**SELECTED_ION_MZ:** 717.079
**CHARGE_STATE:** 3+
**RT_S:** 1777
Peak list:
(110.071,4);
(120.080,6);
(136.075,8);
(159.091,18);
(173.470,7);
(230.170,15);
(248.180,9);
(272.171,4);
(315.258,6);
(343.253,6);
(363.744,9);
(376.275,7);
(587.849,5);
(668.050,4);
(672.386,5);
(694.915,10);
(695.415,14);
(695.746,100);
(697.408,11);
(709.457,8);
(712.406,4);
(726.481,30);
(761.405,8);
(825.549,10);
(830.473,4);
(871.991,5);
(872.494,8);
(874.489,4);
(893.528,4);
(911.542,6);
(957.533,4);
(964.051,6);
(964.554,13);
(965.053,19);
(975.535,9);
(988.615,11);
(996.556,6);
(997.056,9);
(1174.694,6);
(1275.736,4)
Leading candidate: [TMT6plex]-LM[Oxidation]GVDLTWYVPK[TMT6plex]PR (0.99)
Modifications: a TMT 6/10/11-plex tag on the N-terminus, oxidation on M2 and a TMT 6/10/11-plex tag on K12
Chemical formula: C95[13C]8H163N21[15N]2O24S
Monoisotopic mass: 2148.2171 Da
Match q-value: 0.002
Protein: Trehalose synthase-like protein (CTHT_0019540, G0S338)
Observed mass: 2148.215 Da
Fragment assignments:
y2 +PR 272.171
y4 +PK[TMT6plex] 726.481
y4 2+ 363.744
y5 +V 825.549
y6 +Y 988.615
y7 +W 1174.694
y7 2+ 587.849
y8 +T 1275.736
y9 2+ +L 694.915
y12 2+ +GVD 830.473
b1 +[TMT6plex]-L 343.253
b5 761.405
b6 +L 874.489
b7 +T 975.535
y4-NH3 709.457
b5-CH4SO 697.408
b7-CH4SO 911.542
b7-H2O 957.533
a1 315.258
parent-CH4SO 3+ 695.746
imm. Y 136.075
imm. W 159.091
whole tag 230.170
y9 2+ isotope 695.415

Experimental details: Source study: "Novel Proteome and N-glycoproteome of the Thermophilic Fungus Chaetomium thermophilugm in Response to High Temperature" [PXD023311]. Source species: Thermochaetoides thermophila. The sample: strain: CGMCC 3.17990; material: mycelium; medium: CCM medium; time: 3 days growth; temperature: 30, 50 and 55 °C mixed in one TMT set; fraction: 16. Protease: trypsin. Mass spectrometer Q Exactive Plus, fragmentation HCD.